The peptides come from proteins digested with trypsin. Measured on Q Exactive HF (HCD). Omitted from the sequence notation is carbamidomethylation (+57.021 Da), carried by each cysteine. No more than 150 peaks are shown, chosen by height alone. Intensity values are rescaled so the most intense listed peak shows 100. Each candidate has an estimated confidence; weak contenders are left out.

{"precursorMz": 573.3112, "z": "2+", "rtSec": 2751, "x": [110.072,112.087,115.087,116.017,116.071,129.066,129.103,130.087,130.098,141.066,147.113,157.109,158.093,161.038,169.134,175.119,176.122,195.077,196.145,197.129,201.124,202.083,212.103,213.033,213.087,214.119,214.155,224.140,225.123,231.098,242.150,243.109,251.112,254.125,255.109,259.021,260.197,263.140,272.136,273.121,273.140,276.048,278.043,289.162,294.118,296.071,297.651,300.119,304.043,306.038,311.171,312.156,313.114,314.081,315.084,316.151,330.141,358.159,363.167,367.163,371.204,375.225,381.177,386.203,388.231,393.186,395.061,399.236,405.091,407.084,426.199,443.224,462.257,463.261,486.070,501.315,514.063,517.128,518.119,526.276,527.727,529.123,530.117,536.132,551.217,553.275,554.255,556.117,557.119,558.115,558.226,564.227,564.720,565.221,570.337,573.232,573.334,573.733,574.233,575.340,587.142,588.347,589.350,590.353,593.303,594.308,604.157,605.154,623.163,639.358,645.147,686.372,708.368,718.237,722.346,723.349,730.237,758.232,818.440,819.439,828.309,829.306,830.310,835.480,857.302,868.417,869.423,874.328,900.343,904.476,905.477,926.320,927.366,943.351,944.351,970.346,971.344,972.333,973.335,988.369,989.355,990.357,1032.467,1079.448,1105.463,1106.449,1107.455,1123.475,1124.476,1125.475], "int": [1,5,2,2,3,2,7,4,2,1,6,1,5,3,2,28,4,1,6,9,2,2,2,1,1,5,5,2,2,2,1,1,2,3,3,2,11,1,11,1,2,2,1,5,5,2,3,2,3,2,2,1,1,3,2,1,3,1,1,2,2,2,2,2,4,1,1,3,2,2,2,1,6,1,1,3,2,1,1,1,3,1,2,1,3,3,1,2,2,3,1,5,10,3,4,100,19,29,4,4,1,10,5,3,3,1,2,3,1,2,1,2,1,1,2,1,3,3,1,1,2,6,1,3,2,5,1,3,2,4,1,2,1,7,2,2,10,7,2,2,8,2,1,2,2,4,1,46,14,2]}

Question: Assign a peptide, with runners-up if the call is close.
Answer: QLSNQISDLK (confidence 99%)

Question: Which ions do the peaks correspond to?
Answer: 260.197 y2, 129.103 y1-H2O, 462.257 y4, 147.113 y1, 214.155 a2, 868.417 b8-H2O, 904.476 y8, 130.087 y1-NH3, 575.340 y5, 553.275 b5-H2O, 426.199 b4-NH3, 224.140 b2-H2O, 375.225 y3, 225.123 b2-NH3, 686.372 y6-NH3, 311.171 b3-H2O, 312.156 b3-NH3, 242.150 b2, 905.477 y8 isotope, 443.224 b4, 463.261 y4 isotope, 869.423 b8-H2O isotope, 554.255 b5-NH3

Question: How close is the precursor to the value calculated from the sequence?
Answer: Theory gives m/z 573.3117; the error is then -0.8 ppm.

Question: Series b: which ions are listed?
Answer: b2 and b4.

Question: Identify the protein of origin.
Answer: Centrosomal protein POC5 (Poc5, Q9DBS8), residues 190 to 199.